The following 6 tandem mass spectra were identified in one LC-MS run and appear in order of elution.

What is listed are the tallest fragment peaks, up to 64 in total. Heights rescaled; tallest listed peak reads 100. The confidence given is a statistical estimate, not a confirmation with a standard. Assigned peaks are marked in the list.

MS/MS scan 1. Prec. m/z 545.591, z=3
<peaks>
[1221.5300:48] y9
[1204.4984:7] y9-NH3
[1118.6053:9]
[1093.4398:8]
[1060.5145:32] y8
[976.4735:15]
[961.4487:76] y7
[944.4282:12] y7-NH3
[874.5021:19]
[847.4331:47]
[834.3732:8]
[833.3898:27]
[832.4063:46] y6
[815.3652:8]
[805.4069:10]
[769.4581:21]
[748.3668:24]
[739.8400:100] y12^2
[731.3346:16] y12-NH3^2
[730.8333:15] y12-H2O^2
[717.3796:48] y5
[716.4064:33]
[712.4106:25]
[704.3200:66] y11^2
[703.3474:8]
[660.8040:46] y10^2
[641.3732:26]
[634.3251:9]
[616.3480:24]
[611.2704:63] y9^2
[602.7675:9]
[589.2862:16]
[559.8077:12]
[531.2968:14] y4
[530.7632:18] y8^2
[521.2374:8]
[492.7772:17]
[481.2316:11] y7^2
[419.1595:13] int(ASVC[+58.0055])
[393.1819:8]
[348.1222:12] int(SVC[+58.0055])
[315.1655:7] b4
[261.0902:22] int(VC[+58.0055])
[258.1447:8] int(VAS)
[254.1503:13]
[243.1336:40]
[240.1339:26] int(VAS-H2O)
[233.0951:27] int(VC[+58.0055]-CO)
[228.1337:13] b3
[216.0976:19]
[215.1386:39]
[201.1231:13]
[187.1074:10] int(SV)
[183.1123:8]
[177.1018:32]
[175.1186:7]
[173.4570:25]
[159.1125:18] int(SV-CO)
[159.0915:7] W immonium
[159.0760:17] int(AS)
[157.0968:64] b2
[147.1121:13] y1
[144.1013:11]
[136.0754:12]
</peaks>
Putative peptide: GVASVC[+58.0055]VEDWNNRK (90%)

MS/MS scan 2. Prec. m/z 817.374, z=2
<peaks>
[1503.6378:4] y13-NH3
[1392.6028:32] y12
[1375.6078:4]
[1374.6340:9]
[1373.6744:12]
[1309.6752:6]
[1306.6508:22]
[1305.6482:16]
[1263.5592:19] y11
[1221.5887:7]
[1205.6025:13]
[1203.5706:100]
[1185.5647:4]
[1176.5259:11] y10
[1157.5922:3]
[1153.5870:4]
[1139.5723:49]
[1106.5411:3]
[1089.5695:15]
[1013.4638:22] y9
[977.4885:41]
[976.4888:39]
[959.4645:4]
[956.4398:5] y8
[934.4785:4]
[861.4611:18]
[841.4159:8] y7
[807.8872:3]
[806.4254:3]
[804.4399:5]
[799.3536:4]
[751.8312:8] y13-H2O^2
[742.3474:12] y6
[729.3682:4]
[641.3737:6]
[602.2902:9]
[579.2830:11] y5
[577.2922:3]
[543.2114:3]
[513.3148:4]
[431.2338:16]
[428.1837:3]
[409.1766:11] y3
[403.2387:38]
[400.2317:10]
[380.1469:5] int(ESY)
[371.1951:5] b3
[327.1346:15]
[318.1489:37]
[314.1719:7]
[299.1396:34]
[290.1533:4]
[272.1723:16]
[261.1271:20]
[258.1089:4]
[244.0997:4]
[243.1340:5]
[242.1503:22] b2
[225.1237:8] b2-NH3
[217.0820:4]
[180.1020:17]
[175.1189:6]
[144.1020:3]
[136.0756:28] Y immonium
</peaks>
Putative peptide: IQESYGDVYGIC[+58.0055]TK (90%)
Looks chimeric with: YYTDLNGYQIQPR (2+), giving 175.1189 -> y1, 272.1723 -> y2, 327.1346 -> b2, 400.2317 -> y3, 428.1837 -> b3, 513.3148 -> y4, 543.2114 -> b4, 641.3737 -> y5, 804.4399 -> y6, 861.4611 -> y7

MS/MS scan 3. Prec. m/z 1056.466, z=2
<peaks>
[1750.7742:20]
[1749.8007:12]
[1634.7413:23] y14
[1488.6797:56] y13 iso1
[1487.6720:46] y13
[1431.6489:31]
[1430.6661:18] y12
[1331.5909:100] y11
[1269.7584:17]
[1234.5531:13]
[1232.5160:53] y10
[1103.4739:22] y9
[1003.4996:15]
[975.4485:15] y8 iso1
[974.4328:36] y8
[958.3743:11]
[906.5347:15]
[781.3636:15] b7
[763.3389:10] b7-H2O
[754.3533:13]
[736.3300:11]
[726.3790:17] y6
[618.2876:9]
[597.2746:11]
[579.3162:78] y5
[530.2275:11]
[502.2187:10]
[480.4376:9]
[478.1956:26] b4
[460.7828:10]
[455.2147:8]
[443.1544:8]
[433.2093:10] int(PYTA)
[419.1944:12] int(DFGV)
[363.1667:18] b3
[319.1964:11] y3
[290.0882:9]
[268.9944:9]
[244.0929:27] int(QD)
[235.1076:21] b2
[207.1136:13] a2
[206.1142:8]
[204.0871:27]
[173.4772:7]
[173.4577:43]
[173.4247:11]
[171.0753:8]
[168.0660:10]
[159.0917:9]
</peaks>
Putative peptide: YAQDFGVVEESC[+58.0055]FPYTAK (90%)

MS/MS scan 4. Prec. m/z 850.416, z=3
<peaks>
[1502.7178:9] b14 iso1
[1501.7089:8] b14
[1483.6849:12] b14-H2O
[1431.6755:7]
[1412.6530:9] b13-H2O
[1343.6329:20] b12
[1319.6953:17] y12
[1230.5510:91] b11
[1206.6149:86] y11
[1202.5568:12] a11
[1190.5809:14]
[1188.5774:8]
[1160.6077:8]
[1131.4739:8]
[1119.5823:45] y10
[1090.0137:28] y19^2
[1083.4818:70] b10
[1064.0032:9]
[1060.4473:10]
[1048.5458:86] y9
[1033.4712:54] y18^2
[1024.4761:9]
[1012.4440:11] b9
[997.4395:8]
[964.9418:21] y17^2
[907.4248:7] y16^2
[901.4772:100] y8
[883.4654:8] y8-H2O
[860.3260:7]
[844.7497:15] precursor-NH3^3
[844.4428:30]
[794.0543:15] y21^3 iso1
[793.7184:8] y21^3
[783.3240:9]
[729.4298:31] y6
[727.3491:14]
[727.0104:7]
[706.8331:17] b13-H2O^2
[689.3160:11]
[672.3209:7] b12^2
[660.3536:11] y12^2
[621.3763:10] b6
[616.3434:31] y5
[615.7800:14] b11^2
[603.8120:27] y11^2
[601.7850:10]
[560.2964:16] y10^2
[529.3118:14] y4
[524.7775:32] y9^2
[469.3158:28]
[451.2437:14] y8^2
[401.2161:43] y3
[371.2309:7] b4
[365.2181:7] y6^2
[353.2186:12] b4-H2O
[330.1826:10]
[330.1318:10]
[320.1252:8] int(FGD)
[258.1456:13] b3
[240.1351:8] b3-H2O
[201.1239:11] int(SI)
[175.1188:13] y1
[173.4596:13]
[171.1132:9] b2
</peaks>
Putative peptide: VASILHDDC[+58.0055]AFLSAFGDLSKPER (90%)

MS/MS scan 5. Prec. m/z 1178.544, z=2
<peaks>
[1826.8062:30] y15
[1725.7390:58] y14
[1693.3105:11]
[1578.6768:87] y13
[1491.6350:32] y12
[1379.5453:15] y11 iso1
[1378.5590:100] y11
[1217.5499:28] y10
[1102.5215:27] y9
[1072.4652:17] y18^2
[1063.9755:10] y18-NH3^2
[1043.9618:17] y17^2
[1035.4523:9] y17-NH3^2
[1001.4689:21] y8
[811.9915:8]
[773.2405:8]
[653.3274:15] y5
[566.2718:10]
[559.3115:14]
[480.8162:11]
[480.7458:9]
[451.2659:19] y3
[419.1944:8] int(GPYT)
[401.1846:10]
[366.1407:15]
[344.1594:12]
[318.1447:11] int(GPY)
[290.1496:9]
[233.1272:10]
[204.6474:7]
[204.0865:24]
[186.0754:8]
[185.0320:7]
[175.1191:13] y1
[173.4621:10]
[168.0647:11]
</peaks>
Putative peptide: VLGPYTFSIC[+58.0055]DTSNFSDYIR (90%)

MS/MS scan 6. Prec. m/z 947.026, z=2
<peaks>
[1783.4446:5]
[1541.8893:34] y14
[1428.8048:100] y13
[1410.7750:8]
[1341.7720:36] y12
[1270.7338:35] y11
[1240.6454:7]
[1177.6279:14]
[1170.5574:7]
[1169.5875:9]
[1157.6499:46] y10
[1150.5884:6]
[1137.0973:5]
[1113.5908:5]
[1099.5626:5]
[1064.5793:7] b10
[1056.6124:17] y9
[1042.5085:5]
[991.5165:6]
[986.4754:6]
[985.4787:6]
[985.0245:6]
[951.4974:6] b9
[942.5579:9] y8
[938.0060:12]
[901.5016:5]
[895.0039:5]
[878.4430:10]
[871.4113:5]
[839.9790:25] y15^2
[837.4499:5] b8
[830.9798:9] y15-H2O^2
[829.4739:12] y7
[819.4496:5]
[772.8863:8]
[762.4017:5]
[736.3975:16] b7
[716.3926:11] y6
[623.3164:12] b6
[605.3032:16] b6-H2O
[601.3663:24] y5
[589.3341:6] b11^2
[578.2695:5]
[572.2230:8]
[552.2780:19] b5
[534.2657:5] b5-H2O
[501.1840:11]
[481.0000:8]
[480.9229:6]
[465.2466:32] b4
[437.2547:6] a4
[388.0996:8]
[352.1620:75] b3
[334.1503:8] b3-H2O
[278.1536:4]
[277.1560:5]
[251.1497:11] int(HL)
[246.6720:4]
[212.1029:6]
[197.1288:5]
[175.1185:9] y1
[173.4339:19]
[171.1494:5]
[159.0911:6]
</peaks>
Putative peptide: DVHLSALTNILDAELIR (99%)
Order not shown by the fragments: D1-V2, A13-I16

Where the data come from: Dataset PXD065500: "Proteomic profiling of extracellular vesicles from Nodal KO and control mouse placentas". The sample was prepared from Mus musculus. EVs from digested placenta isolated by size exclusion chromatography; proteins stacked in SDS-PAGE gel band, reduced, alkylated, trypsin digested; nanoLC EASY-Spray C18, 3 h gradient, Orbitrap Fusion, HCD. Conditions of this sample: material: placental extracellular vesicles; time: embryonic day 10.5; extract: size exclusion chromatography EVs, gel band. Digestion enzyme: trypsin. The instrument used was Orbitrap Fusion.